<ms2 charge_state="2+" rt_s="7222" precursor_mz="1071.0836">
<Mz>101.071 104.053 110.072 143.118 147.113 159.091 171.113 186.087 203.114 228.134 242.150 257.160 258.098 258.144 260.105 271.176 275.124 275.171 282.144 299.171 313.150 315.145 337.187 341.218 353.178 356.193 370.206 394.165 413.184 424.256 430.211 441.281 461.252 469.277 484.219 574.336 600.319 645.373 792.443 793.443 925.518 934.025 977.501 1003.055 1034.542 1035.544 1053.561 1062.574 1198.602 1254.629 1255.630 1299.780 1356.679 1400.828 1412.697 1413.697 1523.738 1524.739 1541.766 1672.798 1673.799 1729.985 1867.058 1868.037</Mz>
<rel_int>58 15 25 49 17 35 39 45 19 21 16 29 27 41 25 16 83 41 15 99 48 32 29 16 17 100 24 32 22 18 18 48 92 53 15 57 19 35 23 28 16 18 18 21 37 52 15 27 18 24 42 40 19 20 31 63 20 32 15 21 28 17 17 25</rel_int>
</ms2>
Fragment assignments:
Imm-Q: 101.071
Imm-H: 110.072
y2-NH3: 257.160
b2: 275.124
y17-NH3++: 925.518
y17++: 934.025
prec-NH3++: 1062.574
y12: 1299.780
y13: 1400.828
y16: 1729.985
y17: 1867.058
Plausible peptides:
- HHHTEVTPTFIAVVQAVVR, 0.60
Neutral mass: 2140.153 Da

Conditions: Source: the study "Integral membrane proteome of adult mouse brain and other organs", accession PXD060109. Source species: Mus musculus. Sample conditions: genotype: wild type; material: kidney; extract: integral membrane fraction (carbonate-extracted); time: adult. The peptides come from proteins digested with trypsin.